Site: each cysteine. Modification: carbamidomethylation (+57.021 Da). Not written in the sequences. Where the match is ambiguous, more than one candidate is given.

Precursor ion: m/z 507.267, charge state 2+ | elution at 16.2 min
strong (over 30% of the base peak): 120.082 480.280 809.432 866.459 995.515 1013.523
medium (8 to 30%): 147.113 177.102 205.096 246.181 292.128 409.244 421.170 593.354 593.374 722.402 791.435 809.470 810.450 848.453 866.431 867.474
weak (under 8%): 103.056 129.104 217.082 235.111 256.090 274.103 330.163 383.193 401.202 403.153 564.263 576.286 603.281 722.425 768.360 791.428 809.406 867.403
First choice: FGSEIAYVK (99%)
PTMs: none
Calculated monoisotopic mass: 1012.5229 Da
Explained intensity: 72%
Cleavages seen: 8 of 8
Measured neutral mass: 1012.519 Da
Peak labels: 120.082 immonium F, 147.113 y1+, 177.102 a2+, 205.096 b2+, 217.082 int. SE, 246.181 y2+, 256.090 int. GSE-H2O, 274.103 int. GSE, 292.128 b3+, 330.163 int. SEI, 401.202 int. SEIA, 409.244 y3+, 421.170 b4+, 480.280 y4+, 722.402 y6+, 768.360 b7+, 791.428 y7-H2O+, 809.432 y7+, 848.453 y8-H2O+, 866.459 y8+, 1013.523 parent+

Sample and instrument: The sample material stems from Taenia hydatigena. Proteins were digested with trypsin. MS instrument: TripleTOF 5600.